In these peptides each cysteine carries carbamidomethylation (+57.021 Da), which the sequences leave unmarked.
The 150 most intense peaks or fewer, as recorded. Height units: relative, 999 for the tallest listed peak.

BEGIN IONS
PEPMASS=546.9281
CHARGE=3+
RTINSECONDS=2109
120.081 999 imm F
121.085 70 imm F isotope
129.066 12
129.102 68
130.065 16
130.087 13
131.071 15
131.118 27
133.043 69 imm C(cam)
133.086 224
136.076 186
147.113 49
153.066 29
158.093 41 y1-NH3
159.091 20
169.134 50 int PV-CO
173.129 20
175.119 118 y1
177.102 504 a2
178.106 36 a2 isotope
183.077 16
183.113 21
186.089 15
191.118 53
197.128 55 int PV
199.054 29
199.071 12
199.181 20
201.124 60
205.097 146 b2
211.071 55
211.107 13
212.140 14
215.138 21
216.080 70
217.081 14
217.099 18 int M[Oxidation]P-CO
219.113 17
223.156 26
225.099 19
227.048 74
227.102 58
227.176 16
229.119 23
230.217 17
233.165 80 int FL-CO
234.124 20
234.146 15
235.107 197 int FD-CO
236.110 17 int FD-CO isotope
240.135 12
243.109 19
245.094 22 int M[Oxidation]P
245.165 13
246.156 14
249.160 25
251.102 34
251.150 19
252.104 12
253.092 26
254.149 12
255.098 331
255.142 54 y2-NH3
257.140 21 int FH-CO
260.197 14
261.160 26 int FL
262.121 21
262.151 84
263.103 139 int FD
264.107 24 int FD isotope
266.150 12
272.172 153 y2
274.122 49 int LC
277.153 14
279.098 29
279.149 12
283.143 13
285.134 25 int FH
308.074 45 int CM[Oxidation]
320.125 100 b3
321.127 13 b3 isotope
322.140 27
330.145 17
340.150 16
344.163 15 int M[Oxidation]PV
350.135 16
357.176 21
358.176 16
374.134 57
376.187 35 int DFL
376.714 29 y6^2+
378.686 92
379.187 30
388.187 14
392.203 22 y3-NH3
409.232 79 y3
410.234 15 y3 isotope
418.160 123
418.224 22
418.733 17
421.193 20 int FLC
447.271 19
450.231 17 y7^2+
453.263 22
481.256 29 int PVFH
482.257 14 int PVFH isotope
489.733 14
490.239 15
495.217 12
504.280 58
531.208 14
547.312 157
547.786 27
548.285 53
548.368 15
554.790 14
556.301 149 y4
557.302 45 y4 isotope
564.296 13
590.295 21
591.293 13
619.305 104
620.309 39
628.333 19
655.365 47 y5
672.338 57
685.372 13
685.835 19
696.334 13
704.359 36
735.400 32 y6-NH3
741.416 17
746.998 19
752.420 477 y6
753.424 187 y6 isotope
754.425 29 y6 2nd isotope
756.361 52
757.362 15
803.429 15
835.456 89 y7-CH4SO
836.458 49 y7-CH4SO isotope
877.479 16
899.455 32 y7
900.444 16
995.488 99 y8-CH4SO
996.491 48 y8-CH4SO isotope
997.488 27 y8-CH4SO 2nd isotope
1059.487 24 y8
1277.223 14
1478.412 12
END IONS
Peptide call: GFDFLCM[Oxidation]PVFHPR
Est. probability: 99%
Elemental formula: C76H107N19O18S2
Calculated monoisotopic mass: 1637.7483 Da
Error: +8.6 ppm

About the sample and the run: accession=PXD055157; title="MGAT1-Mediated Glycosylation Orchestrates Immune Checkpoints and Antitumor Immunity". The sample under study is from Homo sapiens. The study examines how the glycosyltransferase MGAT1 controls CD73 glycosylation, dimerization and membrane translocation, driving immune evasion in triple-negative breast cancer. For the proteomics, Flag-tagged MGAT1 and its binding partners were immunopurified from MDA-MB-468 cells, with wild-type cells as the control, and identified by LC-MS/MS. Recorded for this sample: strain: MDA-MB-468; material: cell lysate; extract: anti-Flag immunopurification, on-bead digest. Digestion: trypsin. Instrument and fragmentation method: Q Exactive Plus, HCD.